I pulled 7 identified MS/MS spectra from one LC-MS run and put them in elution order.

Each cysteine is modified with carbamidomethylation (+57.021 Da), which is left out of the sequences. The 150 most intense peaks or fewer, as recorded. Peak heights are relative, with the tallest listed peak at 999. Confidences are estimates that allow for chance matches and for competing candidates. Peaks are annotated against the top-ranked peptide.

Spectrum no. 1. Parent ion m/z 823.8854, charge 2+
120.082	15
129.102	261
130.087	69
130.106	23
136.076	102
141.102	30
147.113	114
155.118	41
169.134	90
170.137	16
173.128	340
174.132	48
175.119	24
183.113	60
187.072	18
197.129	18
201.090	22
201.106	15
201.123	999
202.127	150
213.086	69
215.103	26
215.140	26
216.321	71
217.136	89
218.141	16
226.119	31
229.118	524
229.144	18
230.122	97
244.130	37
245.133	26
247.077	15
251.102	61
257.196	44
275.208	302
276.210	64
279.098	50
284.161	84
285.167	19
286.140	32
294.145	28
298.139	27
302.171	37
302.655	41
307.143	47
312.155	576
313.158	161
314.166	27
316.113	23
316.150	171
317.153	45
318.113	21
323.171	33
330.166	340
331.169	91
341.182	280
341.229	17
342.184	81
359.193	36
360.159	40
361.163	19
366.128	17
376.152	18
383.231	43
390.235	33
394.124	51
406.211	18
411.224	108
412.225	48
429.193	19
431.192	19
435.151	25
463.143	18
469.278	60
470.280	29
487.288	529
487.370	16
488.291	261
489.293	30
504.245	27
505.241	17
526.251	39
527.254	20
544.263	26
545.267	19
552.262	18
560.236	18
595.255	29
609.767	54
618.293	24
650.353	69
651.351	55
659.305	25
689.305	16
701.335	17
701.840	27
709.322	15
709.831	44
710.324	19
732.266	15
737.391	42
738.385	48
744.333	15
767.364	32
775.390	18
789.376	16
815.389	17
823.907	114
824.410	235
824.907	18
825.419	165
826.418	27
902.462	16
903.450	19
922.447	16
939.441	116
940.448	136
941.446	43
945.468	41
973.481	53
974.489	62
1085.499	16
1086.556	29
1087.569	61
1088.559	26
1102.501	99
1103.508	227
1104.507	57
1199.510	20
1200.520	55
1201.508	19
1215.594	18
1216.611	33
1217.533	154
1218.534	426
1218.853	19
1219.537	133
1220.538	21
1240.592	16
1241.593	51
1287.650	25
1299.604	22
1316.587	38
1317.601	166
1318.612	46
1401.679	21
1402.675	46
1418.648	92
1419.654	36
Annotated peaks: 147.113 (y1), 275.208 (y2), 390.235 (y3), 487.288 (y4), 650.353 (y5), 939.441 (y8), 1102.501 (y9), 1217.533 (y10), 709.322 (y12++), 229.118 (b2), 330.166 (b3), 544.263 (b5), 129.102 (y1-H2O), 130.087 (y1-NH3), 257.196 (y2-H2O), 469.278 (y4-H2O), 1199.510 (y10-H2O), 312.155 (b3-H2O), 411.224 (b4-H2O), 526.251 (b5-H2O), 201.123 (a2), 302.171 (a3), 197.129 (int LT-H2O), 213.086 (int PD), 215.103 (int VD), 215.140 (int LT), 244.130 (int DK), 251.102 (int SY), 279.098 (int DY), 298.139 (int TVD-H2O), 316.150 (int TVD), 341.182 (int PDK), 366.128 (int YDS), 376.152 (int YPD), 394.124 (int DYD), 504.245 (int YPDK), 136.076 (Y immonium), 130.106 (y1-H2O iso1), 202.127 (a2 iso1), 230.122 (b2 iso1), 276.210 (y2 iso1), 313.158 (b3-H2O iso1), 317.153 (int TVD iso1), 331.169 (b3 iso1), 342.184 (int PDK iso1), 412.225 (b4-H2O iso1), 470.280 (y4-H2O iso1), 488.291 (y4 iso1), 489.293 (y4 iso2), 527.254 (b5-H2O iso1), 545.267 (b5 iso1), 651.351 (y5 iso1), 940.448 (y8 iso1), 941.446 (y8 iso2), 1103.508 (y9 iso1), 1104.507 (y9 iso2), 1200.520 (y10-H2O iso1), 1218.534 (y10 iso1), 1219.537 (y10 iso2), 1220.538 (y10 iso3)
Best match: DLTVDYDSSYPDKK isolated at M+1 99%
Molecular formula: C72H108N16O28
Calculated mass: 1644.7519 Da
Intensity explained: 68%
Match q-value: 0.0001
Precursor neutral mass: 1645.756 Da (M+1 peak)

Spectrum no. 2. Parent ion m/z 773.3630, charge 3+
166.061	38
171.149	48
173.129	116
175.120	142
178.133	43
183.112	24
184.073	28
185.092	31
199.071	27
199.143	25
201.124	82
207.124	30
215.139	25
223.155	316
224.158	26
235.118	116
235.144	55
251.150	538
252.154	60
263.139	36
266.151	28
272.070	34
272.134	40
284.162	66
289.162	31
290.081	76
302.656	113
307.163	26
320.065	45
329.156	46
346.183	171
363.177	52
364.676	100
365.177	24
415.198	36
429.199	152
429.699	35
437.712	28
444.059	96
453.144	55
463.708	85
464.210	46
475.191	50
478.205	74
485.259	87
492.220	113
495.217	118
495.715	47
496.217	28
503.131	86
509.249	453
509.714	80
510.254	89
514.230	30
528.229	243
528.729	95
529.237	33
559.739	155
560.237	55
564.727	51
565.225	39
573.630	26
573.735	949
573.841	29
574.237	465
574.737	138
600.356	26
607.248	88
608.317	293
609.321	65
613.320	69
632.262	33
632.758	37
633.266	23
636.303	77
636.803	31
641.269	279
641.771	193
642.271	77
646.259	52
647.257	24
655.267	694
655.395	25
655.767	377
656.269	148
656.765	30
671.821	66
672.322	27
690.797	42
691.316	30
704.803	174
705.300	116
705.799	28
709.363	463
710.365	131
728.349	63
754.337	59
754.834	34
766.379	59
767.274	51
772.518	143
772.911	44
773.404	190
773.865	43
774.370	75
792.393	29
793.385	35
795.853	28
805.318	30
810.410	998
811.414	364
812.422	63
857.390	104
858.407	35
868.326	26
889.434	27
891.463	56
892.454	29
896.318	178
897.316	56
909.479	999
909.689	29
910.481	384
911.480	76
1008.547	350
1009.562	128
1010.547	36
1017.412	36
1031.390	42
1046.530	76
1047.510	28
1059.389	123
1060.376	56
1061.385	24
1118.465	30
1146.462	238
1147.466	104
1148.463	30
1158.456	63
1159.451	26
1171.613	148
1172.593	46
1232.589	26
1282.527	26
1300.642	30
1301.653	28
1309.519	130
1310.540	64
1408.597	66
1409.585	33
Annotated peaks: 175.120 (y1), 289.162 (y2), 346.183 (y3), 509.249 (y4), 608.317 (y5), 709.363 (y6), 810.410 (y7), 909.479 (y8), 1008.547 (y9), 1171.613 (y10), 1300.642 (y11), 251.150 (b2), 485.259 (b4), 613.320 (b5), 307.163 (b5++), 728.349 (b6), 364.676 (b6++), 857.390 (b7), 429.199 (b7++), 1017.412 (b8), 1146.462 (b9), 573.735 (b9++), 1309.519 (b10), 655.267 (b10++), 1408.597 (b11), 704.803 (b11++), 754.337 (b12++), 272.134 (y2-NH3), 329.156 (y3-NH3), 492.220 (y4-NH3), 792.393 (y7-H2O), 793.385 (y7-NH3), 891.463 (y8-H2O), 892.454 (y8-NH3), 564.727 (b9-H2O++), 646.259 (b10-H2O++), 795.853 (b13-H2O++), 223.155 (a2), 1118.465 (a9), 171.149 (int VV-CO), 173.129 (int VT-CO), 183.112 (int VT-H2O), 199.143 (int VV), 201.124 (int VT), 207.124 (int PH-CO), 235.118 (int PH), 235.144 (int YV-CO), 263.139 (int YV), 272.070 (int EC-H2O), 290.081 (int EC), 363.177 (int PHQ), 453.144 (int CEY), 478.205 (int PHQD), 607.248 (int PHQDE), 767.274 (int PHQDEC), 224.158 (a2 iso1), 252.154 (b2 iso1), 365.177 (b6++ iso1), 429.699 (b7++ iso1), 510.254 (y4 iso1), 565.225 (b9-H2O++ iso1), 574.237 (b9++ iso1), 574.737 (b9++ iso2), 609.321 (y5 iso1), 655.767 (b10++ iso1), 656.269 (b10++ iso2), 656.765 (b10++ iso3), 705.300 (b11++ iso1), 705.799 (b11++ iso2), 710.365 (y6 iso1), 754.834 (b12++ iso1), 811.414 (y7 iso1), 812.422 (y7 iso2), 910.481 (y8 iso1), 911.480 (y8 iso2), 1147.466 (b9 iso1), 1148.463 (b9 iso2), 1301.653 (y11 iso1)
Best match: HLPHQDECEYVVTTVYGNR isolated at M+1 99%
Molecular formula: C100H149N29O33S
Calculated mass: 2316.0593 Da
Intensity explained: 73%
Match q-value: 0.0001
Precursor neutral mass: 2317.067 Da (M+1 peak)

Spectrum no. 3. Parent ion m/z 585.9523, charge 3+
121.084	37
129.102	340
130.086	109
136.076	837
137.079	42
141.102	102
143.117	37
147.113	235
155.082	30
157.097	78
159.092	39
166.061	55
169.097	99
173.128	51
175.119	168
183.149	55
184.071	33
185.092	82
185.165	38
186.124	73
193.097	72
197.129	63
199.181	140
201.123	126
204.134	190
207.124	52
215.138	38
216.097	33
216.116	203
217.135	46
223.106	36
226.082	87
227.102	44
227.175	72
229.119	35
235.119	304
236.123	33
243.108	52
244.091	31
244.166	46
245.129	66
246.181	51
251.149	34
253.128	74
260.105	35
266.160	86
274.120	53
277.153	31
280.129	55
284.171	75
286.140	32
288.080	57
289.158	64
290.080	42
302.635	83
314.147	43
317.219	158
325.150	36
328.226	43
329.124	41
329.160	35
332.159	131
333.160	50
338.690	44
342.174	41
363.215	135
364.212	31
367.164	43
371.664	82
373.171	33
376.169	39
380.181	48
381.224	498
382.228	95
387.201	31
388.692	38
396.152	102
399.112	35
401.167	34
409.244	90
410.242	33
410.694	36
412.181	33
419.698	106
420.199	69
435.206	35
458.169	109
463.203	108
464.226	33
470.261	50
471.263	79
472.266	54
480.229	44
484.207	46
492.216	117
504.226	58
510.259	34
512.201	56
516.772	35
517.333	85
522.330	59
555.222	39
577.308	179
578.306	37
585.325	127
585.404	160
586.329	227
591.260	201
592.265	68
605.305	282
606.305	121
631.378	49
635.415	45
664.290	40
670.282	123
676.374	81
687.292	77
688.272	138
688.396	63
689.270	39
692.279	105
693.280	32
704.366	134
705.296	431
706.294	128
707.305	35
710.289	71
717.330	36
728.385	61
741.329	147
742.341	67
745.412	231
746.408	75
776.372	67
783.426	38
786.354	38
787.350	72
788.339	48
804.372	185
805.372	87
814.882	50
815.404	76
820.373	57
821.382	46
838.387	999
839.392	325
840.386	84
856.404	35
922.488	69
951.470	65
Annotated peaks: 147.113 (y1), 284.171 (y2), 381.224 (y3), 510.259 (y4), 741.329 (y6), 838.387 (y7), 419.698 (y7++), 951.470 (y8), 185.092 (b2), 332.159 (b3), 463.203 (b4), 591.260 (b5), 705.296 (b6), 804.372 (b7), 129.102 (y1-H2O), 130.086 (y1-NH3), 266.160 (y2-H2O), 363.215 (y3-H2O), 820.373 (y7-H2O), 410.694 (y7-H2O++), 516.772 (y9-H2O++), 314.147 (b3-H2O), 687.292 (b6-H2O), 688.272 (b6-NH3), 786.354 (b7-H2O), 787.350 (b7-NH3), 157.097 (a2), 435.206 (a4), 776.372 (a7), 376.169 (int PFM), 458.169 (int PACE), 504.226 (int PFMQ), 555.222 (int PACEP), 692.279 (int PACEPH), 333.160 (b3 iso1), 382.228 (y3 iso1), 420.199 (y7++ iso1), 592.265 (b5 iso1), 689.270 (b6-NH3 iso1), 693.280 (int PACEPH iso1), 706.294 (b6 iso1), 805.372 (b7 iso1), 821.382 (y7-H2O iso1), 839.392 (y7 iso1)
Best match: SPFMQNVLPACEPHK isolated at M+1 98%
Molecular formula: C77H119N21O22S2
Calculated mass: 1753.8280 Da
Intensity explained: 41%
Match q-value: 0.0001
Precursor neutral mass: 1754.835 Da (M+1 peak)

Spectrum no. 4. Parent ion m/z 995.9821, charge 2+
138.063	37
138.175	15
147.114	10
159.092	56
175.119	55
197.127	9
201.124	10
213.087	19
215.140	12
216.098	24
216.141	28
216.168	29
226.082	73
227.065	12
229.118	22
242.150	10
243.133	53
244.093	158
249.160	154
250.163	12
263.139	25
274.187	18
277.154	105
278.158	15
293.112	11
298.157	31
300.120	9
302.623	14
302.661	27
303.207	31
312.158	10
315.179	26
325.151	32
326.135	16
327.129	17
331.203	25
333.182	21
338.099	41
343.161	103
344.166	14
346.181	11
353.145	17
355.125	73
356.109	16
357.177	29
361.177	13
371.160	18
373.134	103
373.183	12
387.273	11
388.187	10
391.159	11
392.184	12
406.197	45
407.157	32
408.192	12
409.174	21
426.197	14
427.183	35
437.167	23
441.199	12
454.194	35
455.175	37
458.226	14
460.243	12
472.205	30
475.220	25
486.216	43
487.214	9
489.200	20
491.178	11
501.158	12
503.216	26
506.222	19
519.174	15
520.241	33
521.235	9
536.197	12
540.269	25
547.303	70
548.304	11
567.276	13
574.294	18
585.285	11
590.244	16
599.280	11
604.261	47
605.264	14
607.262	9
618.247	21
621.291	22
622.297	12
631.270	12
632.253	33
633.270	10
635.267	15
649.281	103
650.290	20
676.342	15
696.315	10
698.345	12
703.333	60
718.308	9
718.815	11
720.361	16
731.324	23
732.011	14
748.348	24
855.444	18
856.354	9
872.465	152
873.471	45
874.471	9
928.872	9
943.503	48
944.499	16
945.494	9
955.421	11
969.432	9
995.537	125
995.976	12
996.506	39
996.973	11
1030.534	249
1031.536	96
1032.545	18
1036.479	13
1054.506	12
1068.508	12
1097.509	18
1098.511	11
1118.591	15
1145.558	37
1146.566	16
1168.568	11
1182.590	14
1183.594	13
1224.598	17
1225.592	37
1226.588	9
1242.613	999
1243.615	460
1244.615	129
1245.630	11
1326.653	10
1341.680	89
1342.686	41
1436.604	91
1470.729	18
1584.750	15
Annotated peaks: 175.119 (y1), 274.187 (y2), 387.273 (y3), 547.303 (y4), 676.342 (y5), 872.465 (y7), 943.503 (y8), 1030.534 (y9), 1145.558 (y10), 1242.613 (y11), 1341.680 (y12), 1470.729 (y13), 277.154 (b2), 406.197 (b3), 520.241 (b4), 649.281 (b5), 748.348 (b6), 855.444 (y7-NH3), 1224.598 (y11-H2O), 1225.592 (y11-NH3), 388.187 (b3-H2O), 503.216 (b4-NH3), 631.270 (b5-H2O), 632.253 (b5-NH3), 731.324 (b6-NH3), 249.160 (a2), 621.291 (a5), 197.127 (int VP), 201.124 (int EV-CO), 213.087 (int PD), 215.140 (int LE-CO), 216.098 (int EN-CO), 226.082 (int EN-H2O), 229.118 (int EV), 243.133 (int LE), 244.093 (int EN), 300.120 (int PDS), 312.158 (int VPD), 325.151 (int NEV-H2O), 343.161 (int NEV), 355.125 (int ENE-H2O), 357.177 (int LEN), 373.134 (int ENE), 441.199 (int EVPD), 472.205 (int ENEV), 486.216 (int LENE), 567.276 (int PDSAPV), 250.163 (a2 iso1), 278.158 (b2 iso1), 344.166 (int NEV iso1), 487.214 (int LENE iso1), 548.304 (y4 iso1), 622.297 (a5 iso1), 650.290 (b5 iso1), 873.471 (y7 iso1), 874.471 (y7 iso2), 944.499 (y8 iso1), 945.494 (y8 iso2), 1031.536 (y9 iso1), 1032.545 (y9 iso2), 1146.566 (y10 iso1), 1226.588 (y11-NH3 iso1), 1243.615 (y11 iso1), 1244.615 (y11 iso2), 1342.686 (y12 iso1)
Best match: YLENEVPDSAPVECIVR isolated at M+1 99%
Molecular formula: C86H136N22O30S
Calculated mass: 1988.9513 Da
Intensity explained: 71%
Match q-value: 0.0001
Precursor neutral mass: 1989.950 Da (M+1 peak)

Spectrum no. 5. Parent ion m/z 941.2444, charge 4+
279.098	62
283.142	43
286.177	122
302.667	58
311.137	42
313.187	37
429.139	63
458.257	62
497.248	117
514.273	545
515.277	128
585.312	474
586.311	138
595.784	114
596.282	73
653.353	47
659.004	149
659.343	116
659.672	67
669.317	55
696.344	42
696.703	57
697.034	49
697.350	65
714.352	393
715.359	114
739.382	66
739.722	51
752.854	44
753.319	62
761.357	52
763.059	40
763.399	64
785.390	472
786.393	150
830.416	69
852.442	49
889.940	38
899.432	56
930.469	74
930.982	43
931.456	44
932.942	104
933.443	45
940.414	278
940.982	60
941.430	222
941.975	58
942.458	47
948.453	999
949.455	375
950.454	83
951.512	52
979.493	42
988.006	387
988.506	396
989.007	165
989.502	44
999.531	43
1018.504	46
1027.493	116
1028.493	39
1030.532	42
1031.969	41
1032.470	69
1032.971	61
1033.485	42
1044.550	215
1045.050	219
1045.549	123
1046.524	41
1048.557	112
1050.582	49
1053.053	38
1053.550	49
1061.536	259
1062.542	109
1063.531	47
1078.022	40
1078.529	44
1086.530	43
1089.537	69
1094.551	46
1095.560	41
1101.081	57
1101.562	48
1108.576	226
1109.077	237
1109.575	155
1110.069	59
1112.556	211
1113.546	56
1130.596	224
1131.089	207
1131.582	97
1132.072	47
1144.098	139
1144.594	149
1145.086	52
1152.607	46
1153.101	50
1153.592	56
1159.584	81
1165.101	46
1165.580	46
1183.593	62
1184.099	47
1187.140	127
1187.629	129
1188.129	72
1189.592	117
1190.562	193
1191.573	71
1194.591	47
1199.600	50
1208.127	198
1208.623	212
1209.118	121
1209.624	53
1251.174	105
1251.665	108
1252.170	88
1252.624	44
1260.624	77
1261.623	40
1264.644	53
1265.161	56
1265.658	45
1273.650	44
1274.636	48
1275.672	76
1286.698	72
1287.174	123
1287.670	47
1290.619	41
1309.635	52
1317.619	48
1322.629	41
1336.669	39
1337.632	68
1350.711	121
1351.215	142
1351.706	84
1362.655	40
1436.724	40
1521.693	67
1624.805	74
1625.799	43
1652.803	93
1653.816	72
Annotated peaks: 514.273 (y4), 585.312 (y5), 714.352 (y6), 785.390 (y7), 948.453 (y8), 1061.536 (y9), 1189.592 (y10), 1260.624 (y11), 1165.580 (y20++), 1362.655 (y24++), 979.493 (y26+++), 286.177 (b3), 999.531 (b19++), 1130.596 (b21++), 1187.140 (b22++), 1251.174 (b23++), 1286.698 (b24++), 1350.711 (b25++), 497.248 (y4-NH3), 696.344 (y6-H2O), 930.469 (y16-NH3++), 283.142 (int APN), 313.187 (int IQA), 515.277 (y4 iso1), 586.311 (y5 iso1), 697.350 (y6-H2O iso1), 715.359 (y6 iso1), 786.393 (y7 iso1), 949.455 (y8 iso1), 950.454 (y8 iso2), 1062.542 (y9 iso1), 1131.089 (b21++ iso1), 1131.582 (b21++ iso2), 1261.623 (y11 iso1), 1351.215 (b25++ iso1), 1351.706 (b25++ iso2)
Best match: TAIPVTQNIVHEAGRPEALFDIQAQIYAEAPNQR isolated at M+1 90%
Molecular formula: C166H262N48O52
Calculated mass: 3759.9333 Da
Intensity explained: 40%
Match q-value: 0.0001
Precursor neutral mass: 3760.948 Da (M+1 peak)

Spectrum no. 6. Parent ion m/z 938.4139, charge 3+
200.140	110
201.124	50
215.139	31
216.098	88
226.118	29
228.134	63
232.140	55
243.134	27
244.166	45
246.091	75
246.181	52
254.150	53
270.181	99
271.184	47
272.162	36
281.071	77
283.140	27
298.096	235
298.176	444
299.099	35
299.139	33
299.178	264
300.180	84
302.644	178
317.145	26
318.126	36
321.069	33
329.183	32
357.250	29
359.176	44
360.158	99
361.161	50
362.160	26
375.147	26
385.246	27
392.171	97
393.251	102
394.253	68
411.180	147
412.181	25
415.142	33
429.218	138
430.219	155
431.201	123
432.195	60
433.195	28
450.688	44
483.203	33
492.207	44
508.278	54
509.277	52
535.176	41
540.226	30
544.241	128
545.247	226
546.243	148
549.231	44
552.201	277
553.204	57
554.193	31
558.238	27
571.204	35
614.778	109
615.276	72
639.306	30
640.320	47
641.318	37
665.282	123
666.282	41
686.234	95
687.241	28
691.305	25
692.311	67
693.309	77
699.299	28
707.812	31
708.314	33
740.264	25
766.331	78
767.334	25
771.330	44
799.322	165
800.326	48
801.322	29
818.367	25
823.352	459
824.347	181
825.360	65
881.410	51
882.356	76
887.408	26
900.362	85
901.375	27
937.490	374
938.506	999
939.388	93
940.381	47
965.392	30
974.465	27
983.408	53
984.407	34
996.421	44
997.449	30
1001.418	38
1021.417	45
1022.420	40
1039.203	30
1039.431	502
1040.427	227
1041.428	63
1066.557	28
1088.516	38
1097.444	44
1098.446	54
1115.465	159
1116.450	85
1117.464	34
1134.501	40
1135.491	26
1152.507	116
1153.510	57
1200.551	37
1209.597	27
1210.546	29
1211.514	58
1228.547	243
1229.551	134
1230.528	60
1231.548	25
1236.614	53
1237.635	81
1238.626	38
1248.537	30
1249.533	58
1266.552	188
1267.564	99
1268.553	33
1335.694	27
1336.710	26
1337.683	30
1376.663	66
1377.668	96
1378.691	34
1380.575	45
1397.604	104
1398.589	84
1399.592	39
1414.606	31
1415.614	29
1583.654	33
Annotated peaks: 232.140 (y2), 392.171 (y3), 552.201 (y4), 665.282 (y5), 766.331 (y6), 823.352 (y7), 1039.431 (y9), 1152.507 (y10), 1266.552 (y11), 1397.604 (y12), 699.299 (y12++), 1583.654 (y13), 298.096 (b2), 411.180 (b3), 571.204 (b4), 686.234 (b5), 799.322 (b6), 900.362 (b7), 450.688 (b7++), 1001.418 (b8), 1115.465 (b9), 558.238 (b9++), 1228.547 (b10), 614.778 (b10++), 1414.606 (b11), 707.812 (b11++), 1210.546 (b20++), 375.147 (y3-NH3), 535.176 (y4-NH3), 1021.417 (y9-H2O), 1134.501 (y10-H2O), 1248.537 (y11-H2O), 1249.533 (y11-NH3), 1380.575 (y12-NH3), 882.356 (b7-H2O), 983.408 (b8-H2O), 492.207 (b8-H2O++), 1097.444 (b9-H2O), 1098.446 (b9-NH3), 549.231 (b9-H2O++), 1211.514 (b10-NH3), 771.330 (a6), 1200.551 (a10), 200.140 (int NL-CO), 215.139 (int LT), 216.098 (int TN), 228.134 (int NL), 246.091 (int MN), 254.150 (int GTI-H2O), 272.162 (int GTI), 317.145 (int TTN), 318.126 (int WM), 321.069 (int CC), 329.183 (int TNL), 359.176 (int MNL), 299.099 (b2 iso1), 412.181 (b3 iso1), 553.204 (y4 iso1), 615.276 (b10++ iso1), 666.282 (y5 iso1), 687.241 (b5 iso1), 708.314 (b11++ iso1), 767.334 (y6 iso1), 800.326 (b6 iso1), 984.407 (b8-H2O iso1), 1022.420 (y9-H2O iso1), 1040.427 (y9 iso1), 1041.428 (y9 iso2), 1153.510 (y10 iso1), 1229.551 (b10 iso1), 1267.564 (y11 iso1), 1415.614 (b11 iso1)
Best match: CHICDLTTNLWMNLTDGTICCGR isolated at M+2 99%
Molecular formula: C114H183N35O38S5
Calculated mass: 2810.2067 Da
Intensity explained: 48%
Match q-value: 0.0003
Precursor neutral mass: 2812.220 Da (M+2 peak)

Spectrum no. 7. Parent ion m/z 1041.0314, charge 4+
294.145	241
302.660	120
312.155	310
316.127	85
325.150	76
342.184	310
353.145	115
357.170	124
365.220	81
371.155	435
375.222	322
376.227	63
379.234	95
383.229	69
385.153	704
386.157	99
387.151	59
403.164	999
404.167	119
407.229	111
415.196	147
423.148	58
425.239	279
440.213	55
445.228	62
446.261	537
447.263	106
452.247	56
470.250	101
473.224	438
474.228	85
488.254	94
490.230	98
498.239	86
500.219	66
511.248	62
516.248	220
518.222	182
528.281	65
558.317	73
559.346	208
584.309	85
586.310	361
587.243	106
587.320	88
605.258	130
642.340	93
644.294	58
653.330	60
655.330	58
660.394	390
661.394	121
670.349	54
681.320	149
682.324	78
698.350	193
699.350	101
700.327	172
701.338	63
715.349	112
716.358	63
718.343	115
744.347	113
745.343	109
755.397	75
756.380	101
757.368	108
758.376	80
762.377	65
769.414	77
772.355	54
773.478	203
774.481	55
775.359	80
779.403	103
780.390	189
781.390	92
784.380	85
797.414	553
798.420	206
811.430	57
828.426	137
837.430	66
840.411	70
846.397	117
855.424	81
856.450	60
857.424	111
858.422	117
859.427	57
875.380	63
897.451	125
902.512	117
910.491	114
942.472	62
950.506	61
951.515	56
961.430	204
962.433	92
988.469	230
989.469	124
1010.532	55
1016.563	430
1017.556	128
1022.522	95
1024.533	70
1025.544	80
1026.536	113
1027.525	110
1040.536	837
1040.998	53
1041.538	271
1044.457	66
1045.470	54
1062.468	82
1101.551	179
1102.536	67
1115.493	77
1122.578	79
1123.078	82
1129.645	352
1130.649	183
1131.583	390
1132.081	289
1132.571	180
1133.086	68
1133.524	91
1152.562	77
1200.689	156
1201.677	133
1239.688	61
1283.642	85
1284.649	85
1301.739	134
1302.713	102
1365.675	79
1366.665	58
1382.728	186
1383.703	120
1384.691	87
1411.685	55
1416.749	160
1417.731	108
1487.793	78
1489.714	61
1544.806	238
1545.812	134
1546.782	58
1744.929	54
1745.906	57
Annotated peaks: 375.222 (y3), 446.261 (y4), 559.346 (y5), 660.394 (y6), 773.478 (y7), 902.512 (y8), 1016.563 (y9), 1129.645 (y10), 1200.689 (y11), 1301.739 (y12), 1416.749 (y13), 1487.793 (y14), 1544.806 (y15), 1744.929 (y17), 1131.583 (y22++), 403.164 (b3), 516.248 (b4), 744.347 (b6), 857.424 (b7), 988.469 (b8), 1101.551 (b9), 1122.578 (y22-H2O++), 385.153 (b3-H2O), 498.239 (b4-H2O), 488.254 (a4), 1040.536 (prec++++), 316.127 (int SNN), 342.184 (int IPM), 371.155 (int PGTD), 383.229 (int IPAT), 415.196 (int SNNV), 473.224 (int PMIM), 518.222 (int PGTDF), 584.309 (int PATISN), 586.310 (int PMIMI), 605.258 (int PGTDFS), 376.227 (y3 iso1), 386.157 (b3-H2O iso1), 404.167 (b3 iso1), 447.263 (y4 iso1), 474.228 (int PMIM iso1), 661.394 (y6 iso1), 774.481 (y7 iso1), 858.422 (b7 iso1), 859.427 (b7 iso2), 989.469 (b8 iso1), 1123.078 (y22-H2O++ iso1), 1130.649 (y10 iso1), 1132.081 (y22++ iso1), 1545.812 (y15 iso1)
Best match: ELCIPMIMIPATISNNVPGTDFSLGADTALNEITLAIDK isolated at M+2 85%; or ELCIPMIMIPATISN[Deamidated]NVPGTDFSLGADTALNEITLAIDK isolated at M+1 5%; or ELCIPMIMIPATISNN[Deamidated]VPGTDFSLGADTALNEITLAIDK isolated at M+1 5%
The 1 Da shift has two readings: isotope or deamidation.
Molecular formula: C182H300N44O60S3
Calculated mass: 4158.0939 Da
Intensity explained: 52%
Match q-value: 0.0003
Precursor neutral mass: 4160.096 Da (M+2 peak)

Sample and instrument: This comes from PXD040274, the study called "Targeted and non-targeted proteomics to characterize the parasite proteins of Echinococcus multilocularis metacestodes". Species: Echinococcus multilocularis. Conditions of this sample: material: metacestode vesicle tissue; method: nanoLC C18, Q Exactive, data-dependent label-free. Protease for the digest: trypsin. The spectra were recorded with HCD fragmentation.